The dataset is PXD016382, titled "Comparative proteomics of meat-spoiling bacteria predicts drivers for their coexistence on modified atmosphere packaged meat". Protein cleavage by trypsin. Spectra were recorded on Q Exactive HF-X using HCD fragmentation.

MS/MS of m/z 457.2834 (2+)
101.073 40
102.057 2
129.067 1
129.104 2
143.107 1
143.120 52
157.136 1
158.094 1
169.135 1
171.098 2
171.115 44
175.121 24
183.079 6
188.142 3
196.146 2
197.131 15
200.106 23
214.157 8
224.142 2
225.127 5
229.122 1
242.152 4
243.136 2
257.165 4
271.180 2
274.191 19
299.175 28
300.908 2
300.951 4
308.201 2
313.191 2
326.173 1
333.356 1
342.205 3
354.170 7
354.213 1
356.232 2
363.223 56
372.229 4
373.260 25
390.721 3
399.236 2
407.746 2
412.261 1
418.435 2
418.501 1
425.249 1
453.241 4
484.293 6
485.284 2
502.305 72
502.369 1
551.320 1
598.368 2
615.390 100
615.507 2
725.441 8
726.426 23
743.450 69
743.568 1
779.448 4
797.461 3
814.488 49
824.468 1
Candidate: VAQIEVVR
How sure: almost certain
Elemental formula: C40H72N12O12 | Share of listed intensity explained: 90% | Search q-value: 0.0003 | Protein match: Large ribosomal subunit protein bL19 (rplS, A0AAW9K6U5) | Organism: Carnobacterium maltaromaticum | Observed mass: 912.552 Da
Explained peaks: {"101.073": "imm(Q)", "102.057": "imm(E)", "143.120": "a2", "158.094": "y1-17", "171.115": "b2", "175.121": "y1", "200.106": "internal AQ", "214.157": "internal QI-28", "225.127": "internal IE-18", "229.122": "internal EV", "242.152": "internal QI", "243.136": "internal IE", "257.165": "y2-17", "271.180": "a3", "274.191": "y2", "299.175": "b3", "308.201": "y5^2", "313.191": "internal AQI", "342.205": "internal IEV", "356.232": "y3-17", "363.223": "y6-18^2", "372.229": "y6^2", "373.260": "y3", "399.236": "y7-17^2", "407.746": "y7^2", "412.261": "b4", "484.293": "y4-18", "502.305": "y4", "598.368": "y5-17", "615.390": "y5", "725.441": "y6-18", "726.426": "y6-17", "743.450": "y6", "797.461": "y7-17", "814.488": "y7"}